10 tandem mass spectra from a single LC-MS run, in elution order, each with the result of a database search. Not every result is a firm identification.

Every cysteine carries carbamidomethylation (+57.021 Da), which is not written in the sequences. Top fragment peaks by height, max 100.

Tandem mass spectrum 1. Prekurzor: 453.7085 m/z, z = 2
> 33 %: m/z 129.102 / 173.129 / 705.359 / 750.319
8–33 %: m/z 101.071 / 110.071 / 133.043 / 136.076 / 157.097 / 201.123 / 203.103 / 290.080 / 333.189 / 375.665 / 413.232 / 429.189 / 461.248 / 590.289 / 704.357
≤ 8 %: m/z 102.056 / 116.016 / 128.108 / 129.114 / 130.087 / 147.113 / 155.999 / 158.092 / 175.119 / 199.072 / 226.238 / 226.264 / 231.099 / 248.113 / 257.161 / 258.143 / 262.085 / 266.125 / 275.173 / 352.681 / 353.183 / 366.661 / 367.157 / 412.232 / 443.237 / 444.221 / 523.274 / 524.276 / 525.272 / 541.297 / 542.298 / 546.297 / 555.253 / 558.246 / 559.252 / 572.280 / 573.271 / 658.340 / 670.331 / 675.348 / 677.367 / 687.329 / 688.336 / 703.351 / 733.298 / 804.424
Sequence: GVCEQGTR (high, 90%)
Precursor neutral mass: 905.402 Da
Residues whose order the peaks leave open: G1-V2, G6-T7
Peak annotations: 175.119 = y(1), 333.189 = y(3), 461.248 = y(4), 590.289 = y(5), 750.319 = y(6), 375.665 = y(6)++, 157.097 = b(2), 158.092 = y(1)-NH3, 443.237 = y(4)-H2O, 444.221 = y(4)-NH3, 572.280 = y(5)-H2O, 733.298 = y(6)-NH3, 366.661 = y(6)-H2O++, 129.102 = a(2), 101.071 = imm Q, 102.056 = imm E, 129.114 = imm R, 133.043 = imm C(cam)

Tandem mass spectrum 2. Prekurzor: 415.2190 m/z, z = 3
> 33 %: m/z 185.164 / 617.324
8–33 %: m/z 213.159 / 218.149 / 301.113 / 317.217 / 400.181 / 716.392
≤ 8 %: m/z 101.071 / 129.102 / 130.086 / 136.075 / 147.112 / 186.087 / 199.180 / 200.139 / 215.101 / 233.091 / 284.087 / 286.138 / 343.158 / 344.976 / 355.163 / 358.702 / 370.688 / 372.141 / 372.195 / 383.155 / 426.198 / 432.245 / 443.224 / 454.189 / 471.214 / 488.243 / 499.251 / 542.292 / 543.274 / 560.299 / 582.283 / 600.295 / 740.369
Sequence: ILYNPSSHGQK (very low, 35%)
Precursor neutral mass: 1242.635 Da
Peak annotations: 147.112 = y(1), 740.369 = y(7), 370.688 = y(7)++, 129.102 = y(1)-H2O, 130.086 = y(1)-NH3, 199.180 = a(2), 101.071 = imm Q, 136.075 = imm Y
Probable co-eluting peptide: LVGQDVAK/2 at m/z 415.24, with 213.159 = b(2), 218.149 = y(2), 317.217 = y(3), 432.245 = y(4), 617.324 = y(6), 716.392 = y(7)

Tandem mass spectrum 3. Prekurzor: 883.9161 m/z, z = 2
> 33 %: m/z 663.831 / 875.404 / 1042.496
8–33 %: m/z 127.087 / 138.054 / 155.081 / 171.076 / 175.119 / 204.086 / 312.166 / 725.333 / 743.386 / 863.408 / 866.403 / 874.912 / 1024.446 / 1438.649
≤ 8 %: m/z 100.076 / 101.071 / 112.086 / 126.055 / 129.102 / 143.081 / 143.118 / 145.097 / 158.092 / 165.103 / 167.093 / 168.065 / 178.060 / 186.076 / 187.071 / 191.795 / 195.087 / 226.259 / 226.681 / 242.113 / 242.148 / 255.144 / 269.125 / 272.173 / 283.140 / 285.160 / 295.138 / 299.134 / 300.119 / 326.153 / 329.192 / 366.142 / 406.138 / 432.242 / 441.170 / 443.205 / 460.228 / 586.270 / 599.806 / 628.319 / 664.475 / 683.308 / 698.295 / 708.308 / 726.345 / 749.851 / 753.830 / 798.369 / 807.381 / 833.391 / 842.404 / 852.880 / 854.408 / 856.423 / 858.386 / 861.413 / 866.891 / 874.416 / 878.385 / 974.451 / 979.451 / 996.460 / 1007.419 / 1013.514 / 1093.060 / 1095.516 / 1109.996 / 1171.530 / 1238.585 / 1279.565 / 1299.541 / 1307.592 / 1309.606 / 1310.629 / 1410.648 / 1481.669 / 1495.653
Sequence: GPNGDSGRPGEP[+15.9949]GLMGPR (moderate, 80%); GPNGDSGRPGEPGLM[+15.9949]GPR (very low, 10%)
The doubt is over which residue is modified.
Precursor neutral mass: 1765.818 Da
Peak annotations, taking the likeliest candidate: 175.119 = y(1), 272.173 = y(2), 329.192 = y(3), 460.228 = y(4), 743.386 = y(7), 663.831 = y(13)++, 749.851 = y(15)++, 155.081 = b(2), 269.125 = b(3), 441.170 = b(5), 1024.446 = b(11), 1307.592 = b(14), 1438.649 = b(15), 1495.653 = b(16), 158.092 = y(1)-NH3, 255.144 = y(2)-NH3, 312.166 = y(3)-NH3, 443.205 = y(4)-NH3, 854.408 = y(8)-H2O, 1309.606 = y(13)-NH3, 1481.669 = y(15)-NH3, 798.369 = y(16)-NH3++, 878.385 = b(10)-NH3, 1007.419 = b(11)-NH3, 127.087 = a(2), 1410.648 = a(15), 874.912 = p-H2O++, 875.404 = p-NH3++, 143.081 = internal P[+15.9949]G-CO, 171.076 = internal P[+15.9949]G, 187.071 = internal GE, 300.119 = internal GEP[+15.9949], 112.086 = imm R-NH3

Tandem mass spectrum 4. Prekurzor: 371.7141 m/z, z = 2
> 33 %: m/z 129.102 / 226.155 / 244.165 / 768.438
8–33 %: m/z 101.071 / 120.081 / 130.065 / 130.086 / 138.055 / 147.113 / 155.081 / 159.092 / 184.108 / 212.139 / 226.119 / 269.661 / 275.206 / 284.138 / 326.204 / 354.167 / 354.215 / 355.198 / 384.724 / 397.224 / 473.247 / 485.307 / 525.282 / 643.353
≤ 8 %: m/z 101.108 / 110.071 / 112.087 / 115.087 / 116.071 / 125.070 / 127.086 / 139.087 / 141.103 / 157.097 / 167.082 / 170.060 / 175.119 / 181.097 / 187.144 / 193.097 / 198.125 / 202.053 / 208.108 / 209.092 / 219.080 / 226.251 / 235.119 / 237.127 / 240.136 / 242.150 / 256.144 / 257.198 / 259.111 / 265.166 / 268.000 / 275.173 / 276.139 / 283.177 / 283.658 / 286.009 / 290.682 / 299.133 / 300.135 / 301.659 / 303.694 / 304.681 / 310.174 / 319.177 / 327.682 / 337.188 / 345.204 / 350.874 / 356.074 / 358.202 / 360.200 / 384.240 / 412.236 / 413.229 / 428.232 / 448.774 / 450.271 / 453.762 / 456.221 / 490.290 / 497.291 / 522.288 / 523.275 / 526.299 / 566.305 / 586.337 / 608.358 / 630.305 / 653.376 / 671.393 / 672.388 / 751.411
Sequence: KPGAGNAK (very low, 30%)
Precursor neutral mass: 741.414 Da
Peak annotations: 147.113 = y(1), 226.155 = b(2), 283.177 = b(3), 354.215 = b(4), 525.282 = b(6), 129.102 = y(1)-H2O, 130.086 = y(1)-NH3, 265.166 = b(3)-H2O, 337.188 = b(4)-NH3, 101.108 = a(1)
Probable co-eluting peptide: AM[+15.9949]KPWIQPK/3 at m/z 372.21, with 219.080 = b(2), 244.165 = y(2), 485.307 = y(4), 630.305 = b(5), 671.393 = y(5), 768.438 = y(6)

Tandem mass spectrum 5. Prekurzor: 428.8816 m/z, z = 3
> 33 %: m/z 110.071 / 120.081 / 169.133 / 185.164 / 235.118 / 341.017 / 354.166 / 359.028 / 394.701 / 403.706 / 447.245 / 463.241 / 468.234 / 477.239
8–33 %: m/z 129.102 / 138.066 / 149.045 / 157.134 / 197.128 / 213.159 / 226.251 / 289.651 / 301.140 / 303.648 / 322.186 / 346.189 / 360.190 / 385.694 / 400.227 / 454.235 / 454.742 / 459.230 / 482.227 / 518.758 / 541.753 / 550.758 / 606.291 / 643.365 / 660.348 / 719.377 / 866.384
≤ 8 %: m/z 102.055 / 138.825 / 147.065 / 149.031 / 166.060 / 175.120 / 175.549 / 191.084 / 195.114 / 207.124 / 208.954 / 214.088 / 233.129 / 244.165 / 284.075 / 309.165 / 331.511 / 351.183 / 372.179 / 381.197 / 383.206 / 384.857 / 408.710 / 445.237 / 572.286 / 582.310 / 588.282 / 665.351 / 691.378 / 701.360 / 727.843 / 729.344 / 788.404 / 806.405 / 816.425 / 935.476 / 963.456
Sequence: no confident match
Precursor neutral mass: 1283.623 Da

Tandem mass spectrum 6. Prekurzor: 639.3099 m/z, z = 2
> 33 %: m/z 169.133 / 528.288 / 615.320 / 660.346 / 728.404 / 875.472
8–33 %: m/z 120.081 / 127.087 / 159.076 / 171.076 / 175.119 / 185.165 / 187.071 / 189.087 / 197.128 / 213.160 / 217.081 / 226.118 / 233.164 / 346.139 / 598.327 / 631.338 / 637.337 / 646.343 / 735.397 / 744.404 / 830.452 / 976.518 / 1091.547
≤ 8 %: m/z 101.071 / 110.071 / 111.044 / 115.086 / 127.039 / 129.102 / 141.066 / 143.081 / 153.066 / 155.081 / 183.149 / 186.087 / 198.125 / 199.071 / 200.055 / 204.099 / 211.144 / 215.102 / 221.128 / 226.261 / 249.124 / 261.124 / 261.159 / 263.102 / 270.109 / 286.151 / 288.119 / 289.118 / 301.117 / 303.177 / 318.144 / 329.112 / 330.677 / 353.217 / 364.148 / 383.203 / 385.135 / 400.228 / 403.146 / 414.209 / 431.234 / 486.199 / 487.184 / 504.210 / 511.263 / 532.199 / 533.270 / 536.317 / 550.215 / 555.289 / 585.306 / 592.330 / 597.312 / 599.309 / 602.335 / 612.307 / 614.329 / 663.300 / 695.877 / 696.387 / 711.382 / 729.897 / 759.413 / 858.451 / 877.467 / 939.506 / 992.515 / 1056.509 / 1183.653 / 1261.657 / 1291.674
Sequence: ESADFLHRM[+15.9949]R (low, 60%)
Precursor neutral mass: 1276.605 Da
Peak annotations: 175.119 = y(1), 615.320 = y(4), 728.404 = y(5), 875.472 = y(6), 217.081 = b(2), 288.119 = b(3), 403.146 = b(4), 550.215 = b(5), 663.300 = b(6), 711.382 = y(5)-NH3, 858.451 = y(6)-NH3, 199.071 = b(2)-H2O, 270.109 = b(3)-H2O, 385.135 = b(4)-H2O, 532.199 = b(5)-H2O, 189.087 = a(2), 110.071 = imm H, 120.081 = imm F

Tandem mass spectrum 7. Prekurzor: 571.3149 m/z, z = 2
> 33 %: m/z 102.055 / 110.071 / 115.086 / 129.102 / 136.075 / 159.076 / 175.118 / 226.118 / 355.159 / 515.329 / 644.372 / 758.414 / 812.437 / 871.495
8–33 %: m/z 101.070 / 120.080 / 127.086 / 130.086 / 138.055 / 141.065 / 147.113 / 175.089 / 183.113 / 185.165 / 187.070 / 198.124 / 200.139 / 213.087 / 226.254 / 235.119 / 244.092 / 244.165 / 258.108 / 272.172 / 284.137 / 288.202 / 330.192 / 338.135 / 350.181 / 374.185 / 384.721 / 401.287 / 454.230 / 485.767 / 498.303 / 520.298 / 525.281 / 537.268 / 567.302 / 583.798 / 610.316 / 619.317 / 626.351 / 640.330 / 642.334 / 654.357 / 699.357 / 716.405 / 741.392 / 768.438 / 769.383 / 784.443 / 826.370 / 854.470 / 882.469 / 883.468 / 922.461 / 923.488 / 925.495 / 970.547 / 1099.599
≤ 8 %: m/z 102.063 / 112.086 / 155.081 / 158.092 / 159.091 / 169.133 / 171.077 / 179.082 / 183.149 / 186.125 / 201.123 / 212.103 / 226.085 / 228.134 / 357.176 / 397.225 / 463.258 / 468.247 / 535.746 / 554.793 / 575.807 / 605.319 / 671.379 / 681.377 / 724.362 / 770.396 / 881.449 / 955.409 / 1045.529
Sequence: NLEPLSEAIR (moderate, 75%)
Precursor neutral mass: 1140.615 Da
Peak annotations: 175.118 = y(1), 288.202 = y(2), 228.134 = b(2), 357.176 = b(3), 454.230 = b(4), 158.092 = y(1)-NH3, 200.139 = a(2), 102.055 = imm E, 112.086 = imm R-NH3

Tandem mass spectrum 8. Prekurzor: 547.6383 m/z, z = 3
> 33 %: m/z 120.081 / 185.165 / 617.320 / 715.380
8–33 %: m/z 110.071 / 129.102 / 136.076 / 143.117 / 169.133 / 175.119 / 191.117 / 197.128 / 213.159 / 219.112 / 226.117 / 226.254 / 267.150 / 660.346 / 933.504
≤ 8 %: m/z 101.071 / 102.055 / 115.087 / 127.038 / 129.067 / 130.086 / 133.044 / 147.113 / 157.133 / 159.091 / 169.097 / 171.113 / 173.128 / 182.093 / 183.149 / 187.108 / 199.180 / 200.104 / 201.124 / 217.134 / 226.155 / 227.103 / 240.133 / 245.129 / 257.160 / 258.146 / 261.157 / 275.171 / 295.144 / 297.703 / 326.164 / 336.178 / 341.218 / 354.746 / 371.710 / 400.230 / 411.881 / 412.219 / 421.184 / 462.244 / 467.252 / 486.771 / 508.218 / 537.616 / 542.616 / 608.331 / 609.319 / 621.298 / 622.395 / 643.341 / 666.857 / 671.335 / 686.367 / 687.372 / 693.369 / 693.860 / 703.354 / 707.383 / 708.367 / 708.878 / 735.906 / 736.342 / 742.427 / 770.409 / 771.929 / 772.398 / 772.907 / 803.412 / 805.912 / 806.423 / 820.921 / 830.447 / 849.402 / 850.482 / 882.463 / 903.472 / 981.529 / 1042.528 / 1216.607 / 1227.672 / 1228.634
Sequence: GLPPKLSVLDLSCNK (high, 90%)
Precursor neutral mass: 1639.893 Da
Residues whose order the peaks leave open: G1-L2, P4-V8
Peak annotations: 147.113 = y(1), 261.157 = y(2), 421.184 = y(3), 508.218 = y(4), 621.298 = y(5), 736.342 = y(6), 849.402 = y(7), 687.372 = y(12)++, 735.906 = y(13)++, 171.113 = b(2), 129.102 = y(1)-H2O, 130.086 = y(1)-NH3, 143.117 = a(2), 133.044 = imm C(cam)

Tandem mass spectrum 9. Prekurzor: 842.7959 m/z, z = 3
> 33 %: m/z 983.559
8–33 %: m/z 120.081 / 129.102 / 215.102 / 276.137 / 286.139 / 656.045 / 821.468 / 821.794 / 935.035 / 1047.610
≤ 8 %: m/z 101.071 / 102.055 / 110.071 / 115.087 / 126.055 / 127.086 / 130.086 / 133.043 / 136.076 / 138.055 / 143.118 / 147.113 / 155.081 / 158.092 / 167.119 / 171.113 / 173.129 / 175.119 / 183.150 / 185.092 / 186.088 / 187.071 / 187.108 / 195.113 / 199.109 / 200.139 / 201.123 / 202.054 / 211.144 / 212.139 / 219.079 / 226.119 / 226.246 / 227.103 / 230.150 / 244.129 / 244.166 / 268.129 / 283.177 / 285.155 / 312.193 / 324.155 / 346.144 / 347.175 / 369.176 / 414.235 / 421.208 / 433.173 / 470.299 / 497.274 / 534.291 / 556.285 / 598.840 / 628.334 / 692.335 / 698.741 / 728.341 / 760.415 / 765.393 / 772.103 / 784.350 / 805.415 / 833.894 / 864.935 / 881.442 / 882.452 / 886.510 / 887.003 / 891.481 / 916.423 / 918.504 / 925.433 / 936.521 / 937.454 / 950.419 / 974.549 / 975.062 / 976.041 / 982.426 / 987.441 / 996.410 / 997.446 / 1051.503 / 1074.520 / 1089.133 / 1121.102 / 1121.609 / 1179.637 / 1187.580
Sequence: DVAM[+15.9949]KPPSVYLLPPTREQLSLR (high, 90%)
Precursor neutral mass: 2525.366 Da
Residues whose order the peaks leave open: D1-V2, S8-L12, P13-R16, E17-L21
Peak annotations: 175.119 = y(1), 598.840 = y(10)++, 886.510 = y(15)++, 935.035 = y(16)++, 983.559 = y(17)++, 1047.610 = y(18)++, 215.102 = b(2), 286.139 = b(3), 433.173 = b(4), 891.481 = b(16)++, 158.092 = y(1)-NH3, 1179.637 = y(10)-NH3, 974.549 = y(17)-H2O++, 268.129 = b(3)-H2O, 369.176 = b(4)-CH4SO, 497.274 = b(5)-CH4SO, 187.108 = a(2), 821.468 = p-CH4SO+++, 143.118 = internal VA-CO, 167.119 = internal PP-CO, 171.113 = internal VA, 173.129 = internal LS-CO, 183.150 = internal LP-CO, 185.092 = internal PS, 195.113 = internal PP, 199.109 = internal PT, 201.123 = internal LS, 211.144 = internal LP, 219.079 = internal AM[+15.9949], 276.137 = internal M[+15.9949]K, 347.175 = internal AM[+15.9949]K, 101.071 = imm Q, 102.055 = imm E, 136.076 = imm Y

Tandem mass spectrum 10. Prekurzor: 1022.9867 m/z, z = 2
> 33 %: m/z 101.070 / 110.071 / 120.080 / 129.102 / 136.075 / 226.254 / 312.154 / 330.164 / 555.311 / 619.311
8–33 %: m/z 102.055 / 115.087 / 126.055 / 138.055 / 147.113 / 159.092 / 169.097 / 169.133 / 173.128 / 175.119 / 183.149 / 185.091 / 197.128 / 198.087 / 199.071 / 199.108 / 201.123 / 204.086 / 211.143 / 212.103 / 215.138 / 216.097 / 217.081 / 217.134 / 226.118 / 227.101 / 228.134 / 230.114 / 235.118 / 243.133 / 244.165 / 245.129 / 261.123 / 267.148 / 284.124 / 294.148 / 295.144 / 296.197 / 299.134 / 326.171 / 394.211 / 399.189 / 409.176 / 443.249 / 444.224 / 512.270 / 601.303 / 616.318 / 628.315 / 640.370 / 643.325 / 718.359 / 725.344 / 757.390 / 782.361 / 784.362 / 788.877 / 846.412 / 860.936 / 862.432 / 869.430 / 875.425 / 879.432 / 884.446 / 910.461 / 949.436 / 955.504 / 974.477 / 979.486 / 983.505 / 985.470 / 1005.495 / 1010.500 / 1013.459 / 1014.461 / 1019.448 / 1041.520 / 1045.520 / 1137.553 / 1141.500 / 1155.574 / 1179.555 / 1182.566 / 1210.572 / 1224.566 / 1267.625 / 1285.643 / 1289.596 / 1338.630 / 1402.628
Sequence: DTILSINFQCAYPLDM[+15.9949]K (very high, 99%)
Precursor neutral mass: 2043.959 Da
Residues whose order the peaks leave open: D1-T2, S5-I6, N7-F8, Q9-Y12, P13-L14
Peak annotations: 147.113 = y(1), 294.148 = y(2), 409.176 = y(3), 619.311 = y(5), 1141.500 = y(9), 1402.628 = y(11), 217.081 = b(2), 330.164 = b(3), 443.249 = b(4), 129.102 = y(1)-H2O, 555.311 = y(5)-CH4SO, 601.303 = y(5)-H2O, 1224.566 = y(10)-CH4SO, 199.071 = b(2)-H2O, 312.154 = b(3)-H2O, 512.270 = b(5)-H2O, 1014.461 = p-NH3++, 326.171 = internal PLD, 101.070 = imm Q, 120.080 = imm F, 136.075 = imm Y

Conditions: Protease used: trypsin. Acquisition instrument: Orbitrap Exploris 480.